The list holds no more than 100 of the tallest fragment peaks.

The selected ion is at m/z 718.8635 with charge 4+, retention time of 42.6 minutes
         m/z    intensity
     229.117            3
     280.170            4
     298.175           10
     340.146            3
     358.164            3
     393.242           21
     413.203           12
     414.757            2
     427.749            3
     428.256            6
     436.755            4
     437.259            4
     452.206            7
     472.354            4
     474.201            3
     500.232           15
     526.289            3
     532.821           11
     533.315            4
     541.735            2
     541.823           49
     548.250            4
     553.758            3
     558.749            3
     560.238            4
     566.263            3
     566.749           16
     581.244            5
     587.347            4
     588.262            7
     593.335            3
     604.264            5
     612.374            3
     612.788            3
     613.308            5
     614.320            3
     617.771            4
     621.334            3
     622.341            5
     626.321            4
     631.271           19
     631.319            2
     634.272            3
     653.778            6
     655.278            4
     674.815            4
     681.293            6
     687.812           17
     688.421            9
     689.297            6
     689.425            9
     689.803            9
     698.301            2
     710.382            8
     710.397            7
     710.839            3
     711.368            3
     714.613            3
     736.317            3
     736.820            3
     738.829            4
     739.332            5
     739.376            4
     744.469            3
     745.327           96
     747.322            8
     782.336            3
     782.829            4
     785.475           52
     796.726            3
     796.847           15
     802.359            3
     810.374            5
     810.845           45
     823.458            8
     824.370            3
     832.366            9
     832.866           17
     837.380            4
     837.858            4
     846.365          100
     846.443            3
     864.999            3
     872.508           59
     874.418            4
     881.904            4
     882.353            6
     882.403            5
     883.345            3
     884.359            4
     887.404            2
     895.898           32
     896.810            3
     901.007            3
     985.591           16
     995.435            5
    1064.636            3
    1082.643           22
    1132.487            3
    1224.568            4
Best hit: GAWHEWDIHEIDMAVPLSPSEVLLK
P(correct): 0.99
Modified residues: none
Calculated mass: 2871.4266 Da
Precursor error: -0.6 ppm
Backbone bonds with an ion: 16 of 24
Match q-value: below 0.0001
Measured neutral mass: 2871.425 Da
Residues the ladder does not order: G1-H4, W6-D7, S20-E21, V22-K25
Assignments: DI internal (229.117) | PLS internal (298.175) | y7^2 (393.242) | PSEV internal (413.203) | y8-H2O^2 (427.749) | y8^2 (436.755) | y8^2 M+1 (437.259) | b4 (452.206) | y4 (472.354) | PSEVL internal (526.289) | y10-H2O^2 (532.821) | y10-NH3^2 (533.315) | y10^2 (541.823) | b9^2 (566.749) | b5 (581.244) | b10^2 (631.271) | b11^2 (687.812) | y6 (688.421) | parent-NH3^4 (714.613) | b12-H2O^2 (736.317) | b12-H2O^2 M+1 (736.820) | b12^2 (745.327) | y7 (785.475) | b13^2 (810.845) | b14^2 (846.365) | y8 (872.508) | b7 (882.353) | b15^2 (895.898) | y9 (985.591) | b8 (995.435) | y10-H2O (1064.636) | y10 (1082.643) | b9 (1132.487)

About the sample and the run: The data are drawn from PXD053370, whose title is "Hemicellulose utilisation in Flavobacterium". The sample was sourced from Flavobacterium sp. F52. Experimental condition: strain: DSM2064 (UW101); material: whole cells; medium: minimal A medium with xyloglucan. Proteins were digested with trypsin. Data were collected on Orbitrap Fusion.